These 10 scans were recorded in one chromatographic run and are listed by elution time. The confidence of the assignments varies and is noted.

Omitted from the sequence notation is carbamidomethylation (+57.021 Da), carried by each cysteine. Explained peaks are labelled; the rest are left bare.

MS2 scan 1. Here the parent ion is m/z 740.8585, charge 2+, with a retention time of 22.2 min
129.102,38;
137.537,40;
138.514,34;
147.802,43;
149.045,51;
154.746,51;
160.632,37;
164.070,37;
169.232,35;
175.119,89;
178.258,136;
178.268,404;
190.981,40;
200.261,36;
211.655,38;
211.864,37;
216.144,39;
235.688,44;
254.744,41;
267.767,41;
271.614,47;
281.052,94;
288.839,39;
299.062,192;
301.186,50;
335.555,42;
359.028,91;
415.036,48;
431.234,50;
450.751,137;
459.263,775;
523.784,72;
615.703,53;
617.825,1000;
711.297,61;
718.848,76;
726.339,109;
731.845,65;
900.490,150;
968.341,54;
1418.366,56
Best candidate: no confident match

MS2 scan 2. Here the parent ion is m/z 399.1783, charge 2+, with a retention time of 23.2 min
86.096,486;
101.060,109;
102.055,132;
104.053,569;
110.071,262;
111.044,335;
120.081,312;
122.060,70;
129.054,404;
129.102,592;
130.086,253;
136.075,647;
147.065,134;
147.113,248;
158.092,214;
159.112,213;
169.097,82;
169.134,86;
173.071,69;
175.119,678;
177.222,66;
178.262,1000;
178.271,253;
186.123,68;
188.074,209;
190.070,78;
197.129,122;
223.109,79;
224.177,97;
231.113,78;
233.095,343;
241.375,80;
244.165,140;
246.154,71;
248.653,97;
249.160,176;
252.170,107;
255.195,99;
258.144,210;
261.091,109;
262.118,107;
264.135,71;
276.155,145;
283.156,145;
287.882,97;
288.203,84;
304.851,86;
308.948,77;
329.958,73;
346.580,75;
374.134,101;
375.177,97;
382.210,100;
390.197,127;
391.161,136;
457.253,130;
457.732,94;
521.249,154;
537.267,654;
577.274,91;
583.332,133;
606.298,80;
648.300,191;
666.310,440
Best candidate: unknown

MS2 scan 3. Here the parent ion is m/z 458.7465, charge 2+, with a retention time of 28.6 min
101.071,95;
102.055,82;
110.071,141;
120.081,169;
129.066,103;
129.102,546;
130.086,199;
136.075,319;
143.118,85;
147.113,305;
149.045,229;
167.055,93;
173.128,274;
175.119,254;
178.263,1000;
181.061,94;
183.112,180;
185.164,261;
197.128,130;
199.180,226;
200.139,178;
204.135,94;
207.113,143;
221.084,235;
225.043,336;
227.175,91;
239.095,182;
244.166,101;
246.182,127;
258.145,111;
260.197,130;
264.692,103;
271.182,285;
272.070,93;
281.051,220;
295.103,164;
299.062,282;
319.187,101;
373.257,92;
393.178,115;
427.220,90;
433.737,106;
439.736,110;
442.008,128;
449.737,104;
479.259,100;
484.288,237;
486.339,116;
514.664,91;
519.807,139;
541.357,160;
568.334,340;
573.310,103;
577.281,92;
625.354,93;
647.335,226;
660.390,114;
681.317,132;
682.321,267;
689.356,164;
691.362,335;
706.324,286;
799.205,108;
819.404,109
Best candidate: unassigned

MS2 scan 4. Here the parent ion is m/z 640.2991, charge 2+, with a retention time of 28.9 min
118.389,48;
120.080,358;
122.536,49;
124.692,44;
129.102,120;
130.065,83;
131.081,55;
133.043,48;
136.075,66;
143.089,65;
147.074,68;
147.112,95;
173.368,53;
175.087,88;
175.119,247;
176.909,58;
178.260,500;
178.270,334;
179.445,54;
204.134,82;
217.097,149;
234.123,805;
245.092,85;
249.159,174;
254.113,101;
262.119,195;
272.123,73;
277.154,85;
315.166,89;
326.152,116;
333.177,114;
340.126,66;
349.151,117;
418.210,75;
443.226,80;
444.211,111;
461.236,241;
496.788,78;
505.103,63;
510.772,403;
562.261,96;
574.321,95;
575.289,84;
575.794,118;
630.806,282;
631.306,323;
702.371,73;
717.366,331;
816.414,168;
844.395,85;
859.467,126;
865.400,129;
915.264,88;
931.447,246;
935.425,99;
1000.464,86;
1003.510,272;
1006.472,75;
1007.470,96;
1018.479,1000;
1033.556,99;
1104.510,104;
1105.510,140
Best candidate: unidentified

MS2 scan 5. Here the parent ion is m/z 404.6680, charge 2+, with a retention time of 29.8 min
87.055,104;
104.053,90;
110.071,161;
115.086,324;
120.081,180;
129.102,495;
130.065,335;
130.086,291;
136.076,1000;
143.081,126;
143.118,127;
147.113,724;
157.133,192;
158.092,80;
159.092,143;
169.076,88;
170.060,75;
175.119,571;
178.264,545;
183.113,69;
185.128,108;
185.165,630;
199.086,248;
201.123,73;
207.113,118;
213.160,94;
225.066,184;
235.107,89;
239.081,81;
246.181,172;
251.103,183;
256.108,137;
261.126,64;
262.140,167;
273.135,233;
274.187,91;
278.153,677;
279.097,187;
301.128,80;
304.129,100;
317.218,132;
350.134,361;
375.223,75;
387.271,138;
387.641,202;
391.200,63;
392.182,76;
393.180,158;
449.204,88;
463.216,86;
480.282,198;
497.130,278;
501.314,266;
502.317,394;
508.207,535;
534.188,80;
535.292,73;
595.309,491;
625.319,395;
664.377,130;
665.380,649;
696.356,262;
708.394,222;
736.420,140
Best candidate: not identified

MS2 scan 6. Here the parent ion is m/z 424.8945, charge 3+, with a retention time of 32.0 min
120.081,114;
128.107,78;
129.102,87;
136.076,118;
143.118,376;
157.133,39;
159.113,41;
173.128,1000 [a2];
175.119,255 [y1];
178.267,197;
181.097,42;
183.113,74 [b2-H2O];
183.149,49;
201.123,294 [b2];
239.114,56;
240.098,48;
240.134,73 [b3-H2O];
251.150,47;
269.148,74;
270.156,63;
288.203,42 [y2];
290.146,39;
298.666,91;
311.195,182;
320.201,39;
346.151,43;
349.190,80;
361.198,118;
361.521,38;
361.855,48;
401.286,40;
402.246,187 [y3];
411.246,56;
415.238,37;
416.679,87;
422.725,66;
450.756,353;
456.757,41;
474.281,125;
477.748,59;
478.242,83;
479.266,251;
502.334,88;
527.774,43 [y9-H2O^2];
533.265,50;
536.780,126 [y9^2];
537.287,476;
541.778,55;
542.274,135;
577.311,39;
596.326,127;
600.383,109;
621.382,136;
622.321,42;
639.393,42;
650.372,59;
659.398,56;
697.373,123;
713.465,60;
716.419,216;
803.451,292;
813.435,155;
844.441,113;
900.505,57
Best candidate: SLGAWNLENLR
Certainty: 0.40
Not ruled out: none found

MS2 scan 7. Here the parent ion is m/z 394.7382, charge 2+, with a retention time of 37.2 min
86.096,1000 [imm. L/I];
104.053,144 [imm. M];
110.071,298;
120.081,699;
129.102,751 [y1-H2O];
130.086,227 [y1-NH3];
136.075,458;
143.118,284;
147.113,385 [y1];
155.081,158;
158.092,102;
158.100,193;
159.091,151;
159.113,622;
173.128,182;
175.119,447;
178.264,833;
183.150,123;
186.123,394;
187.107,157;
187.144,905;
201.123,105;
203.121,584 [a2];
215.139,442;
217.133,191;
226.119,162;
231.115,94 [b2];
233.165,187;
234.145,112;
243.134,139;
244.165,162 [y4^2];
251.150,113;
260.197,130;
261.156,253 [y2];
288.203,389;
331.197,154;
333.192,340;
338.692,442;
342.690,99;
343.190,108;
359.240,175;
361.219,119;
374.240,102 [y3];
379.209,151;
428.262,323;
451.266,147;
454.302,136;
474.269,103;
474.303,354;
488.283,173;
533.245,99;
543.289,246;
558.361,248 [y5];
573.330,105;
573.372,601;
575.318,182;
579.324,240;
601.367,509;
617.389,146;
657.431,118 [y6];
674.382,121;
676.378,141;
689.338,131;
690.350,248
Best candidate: MVALLNK
Certainty: 0.90
Not ruled out: none found
Chemical formula: C35H65N9O9S; Intensity explained: 23%; Backbone bonds with an ion: 6 of 6; Order taken from the database: none

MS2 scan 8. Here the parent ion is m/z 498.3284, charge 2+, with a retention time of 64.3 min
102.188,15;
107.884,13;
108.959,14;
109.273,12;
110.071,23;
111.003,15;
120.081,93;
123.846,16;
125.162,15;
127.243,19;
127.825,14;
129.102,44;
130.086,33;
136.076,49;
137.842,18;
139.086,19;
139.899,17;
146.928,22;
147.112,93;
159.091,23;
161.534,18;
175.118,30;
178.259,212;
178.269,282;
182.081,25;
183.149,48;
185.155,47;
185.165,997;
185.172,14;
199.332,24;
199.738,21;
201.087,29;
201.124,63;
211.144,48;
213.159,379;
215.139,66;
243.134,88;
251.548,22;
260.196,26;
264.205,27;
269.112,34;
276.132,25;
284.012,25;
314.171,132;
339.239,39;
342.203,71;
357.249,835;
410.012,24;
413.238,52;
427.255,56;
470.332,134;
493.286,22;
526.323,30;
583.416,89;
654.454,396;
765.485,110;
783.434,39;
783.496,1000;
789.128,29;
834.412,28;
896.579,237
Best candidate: not identified

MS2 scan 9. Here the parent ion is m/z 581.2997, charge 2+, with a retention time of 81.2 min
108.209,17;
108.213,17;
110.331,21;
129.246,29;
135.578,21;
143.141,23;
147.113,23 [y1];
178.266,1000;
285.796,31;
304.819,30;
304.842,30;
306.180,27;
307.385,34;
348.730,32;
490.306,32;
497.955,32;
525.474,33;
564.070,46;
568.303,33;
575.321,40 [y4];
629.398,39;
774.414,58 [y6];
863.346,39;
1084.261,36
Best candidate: [Gln->pyro-Glu]-QYLAQWLEK
Certainty: 0.70
Not ruled out: none found

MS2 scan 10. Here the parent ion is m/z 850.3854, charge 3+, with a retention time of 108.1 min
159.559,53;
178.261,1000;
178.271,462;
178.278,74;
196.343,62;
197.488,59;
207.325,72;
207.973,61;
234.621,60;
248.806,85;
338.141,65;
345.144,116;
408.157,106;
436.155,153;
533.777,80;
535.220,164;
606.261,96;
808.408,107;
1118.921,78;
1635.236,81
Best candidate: no reliable match

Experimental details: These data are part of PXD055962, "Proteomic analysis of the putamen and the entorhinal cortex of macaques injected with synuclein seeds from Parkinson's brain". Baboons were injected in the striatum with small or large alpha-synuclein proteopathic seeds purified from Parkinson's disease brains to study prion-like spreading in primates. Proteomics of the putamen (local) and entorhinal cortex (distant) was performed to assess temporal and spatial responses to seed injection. Putamen and entorhinal cortex patches lysed in RIPA; 5 µg protein short SDS-PAGE, in-gel trypsin digestion, peptide extraction; label-free LC-MS/MS on Orbitrap Fusion Lumos. Recorded for this sample: organism: Papio (baboon). Enzymatic digestion was performed using trypsin. Acquisition: HCD on Orbitrap Fusion Lumos.